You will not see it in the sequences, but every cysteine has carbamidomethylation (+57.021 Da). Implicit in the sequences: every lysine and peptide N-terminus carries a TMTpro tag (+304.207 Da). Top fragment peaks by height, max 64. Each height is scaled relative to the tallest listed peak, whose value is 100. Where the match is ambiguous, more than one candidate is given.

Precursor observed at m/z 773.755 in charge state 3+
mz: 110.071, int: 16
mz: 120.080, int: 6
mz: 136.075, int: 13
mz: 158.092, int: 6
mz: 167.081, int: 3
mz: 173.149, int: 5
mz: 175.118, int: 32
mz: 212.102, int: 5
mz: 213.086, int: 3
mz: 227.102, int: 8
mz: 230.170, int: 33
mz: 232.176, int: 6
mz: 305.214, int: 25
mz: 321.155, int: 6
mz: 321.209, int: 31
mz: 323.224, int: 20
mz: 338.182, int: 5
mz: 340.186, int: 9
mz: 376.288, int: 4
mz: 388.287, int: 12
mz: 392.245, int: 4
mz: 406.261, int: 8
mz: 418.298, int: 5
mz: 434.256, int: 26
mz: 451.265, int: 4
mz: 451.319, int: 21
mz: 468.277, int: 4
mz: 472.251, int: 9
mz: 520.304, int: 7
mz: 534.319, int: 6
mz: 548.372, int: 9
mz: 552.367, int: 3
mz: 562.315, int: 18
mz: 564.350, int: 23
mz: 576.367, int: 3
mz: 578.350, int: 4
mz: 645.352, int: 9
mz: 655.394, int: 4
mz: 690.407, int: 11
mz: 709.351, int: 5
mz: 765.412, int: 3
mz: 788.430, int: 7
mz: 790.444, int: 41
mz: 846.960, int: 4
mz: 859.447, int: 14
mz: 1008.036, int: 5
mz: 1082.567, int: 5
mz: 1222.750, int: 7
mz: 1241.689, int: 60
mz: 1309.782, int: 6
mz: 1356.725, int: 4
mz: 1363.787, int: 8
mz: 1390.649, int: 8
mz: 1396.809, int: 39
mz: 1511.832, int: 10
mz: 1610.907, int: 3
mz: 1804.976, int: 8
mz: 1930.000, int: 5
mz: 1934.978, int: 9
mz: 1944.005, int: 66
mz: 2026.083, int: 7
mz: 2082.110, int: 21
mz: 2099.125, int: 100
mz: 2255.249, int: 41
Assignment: EQM(+15.99)VDSSKPELLYR
Confidence in the match: very strong
Intensity explained: 35%
Bonds covered: 12 of 13
Observed mass: 2318.243 Da
Fragment annotation:
175.118,y(1)+
338.182,y(2)+
451.265,y(3)+
564.350,y(4)+
790.444,y(6)+
1222.750,y(7)+
1309.782,y(8)+
655.394,y(8)++
1396.809,y(9)+
1511.832,y(10)+
1610.907,y(11)+
434.256,b(1)+
562.315,b(2)+
709.351,b(3)+
765.412,b(8)++
158.092,y(1)-NH3+
321.155,y(2)-NH3+
645.352,b(3)-CH4SO+
859.447,b(5)-CH4SO+
406.261,a(1)+
534.319,a(2)+
340.186,int(PEL)
136.075,imm Y
305.214,whole tag

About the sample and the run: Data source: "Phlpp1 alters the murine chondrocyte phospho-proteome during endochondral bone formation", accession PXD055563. The sample originates from Mus musculus. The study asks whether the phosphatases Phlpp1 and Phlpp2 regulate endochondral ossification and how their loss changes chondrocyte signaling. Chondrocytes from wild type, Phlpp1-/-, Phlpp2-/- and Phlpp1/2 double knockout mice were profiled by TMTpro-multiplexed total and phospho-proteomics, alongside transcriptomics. Recorded for this sample: material: chondrocytes; extract: total protein (unenriched); fraction: 11. Enzyme: trypsin. The data come from Orbitrap Fusion Lumos.